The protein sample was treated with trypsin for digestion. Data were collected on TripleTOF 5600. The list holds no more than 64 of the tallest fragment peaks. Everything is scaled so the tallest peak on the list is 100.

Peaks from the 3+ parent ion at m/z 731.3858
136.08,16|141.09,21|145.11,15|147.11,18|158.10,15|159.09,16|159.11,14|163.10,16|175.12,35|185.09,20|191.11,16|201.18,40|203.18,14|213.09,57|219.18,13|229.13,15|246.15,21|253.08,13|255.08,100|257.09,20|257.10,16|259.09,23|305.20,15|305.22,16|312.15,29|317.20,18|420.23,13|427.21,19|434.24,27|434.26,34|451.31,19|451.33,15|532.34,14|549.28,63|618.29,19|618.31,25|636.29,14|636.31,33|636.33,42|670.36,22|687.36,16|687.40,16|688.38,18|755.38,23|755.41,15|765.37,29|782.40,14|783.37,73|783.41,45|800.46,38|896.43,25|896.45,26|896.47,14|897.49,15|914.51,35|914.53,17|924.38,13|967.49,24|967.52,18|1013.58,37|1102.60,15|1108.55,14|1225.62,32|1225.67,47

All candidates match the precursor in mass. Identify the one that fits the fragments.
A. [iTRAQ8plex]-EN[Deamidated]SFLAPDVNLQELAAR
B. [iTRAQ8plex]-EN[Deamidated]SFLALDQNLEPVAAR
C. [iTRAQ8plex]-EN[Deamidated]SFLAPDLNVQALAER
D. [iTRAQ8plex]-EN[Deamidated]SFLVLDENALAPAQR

A

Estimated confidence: almost certain, 99%
Marked peaks:
| m/z | ion |
|---|---|
| 783.37 | b4 |
| 549.28 | b2 |
| 1225.67 | y11 |
| 800.46 | y7 |
| 1013.58 | y9 |
| 175.12 | y1 |
| 914.51 | y8 |
| 434.26 | b1 |
| 636.31 | b3 |
| 765.37 | b4-H2O |
| 312.15 | int(PDV) |
| 618.31 | b3-H2O |
| 670.36 | y6-NH3 |
| 246.15 | y2 |
| 967.52 | b6 |
| 317.20 | y3 |
| 897.49 | y8-NH3 |
| 229.13 | y2-NH3 |
| 158.10 | y1-NH3 |
| 896.47 | b5 |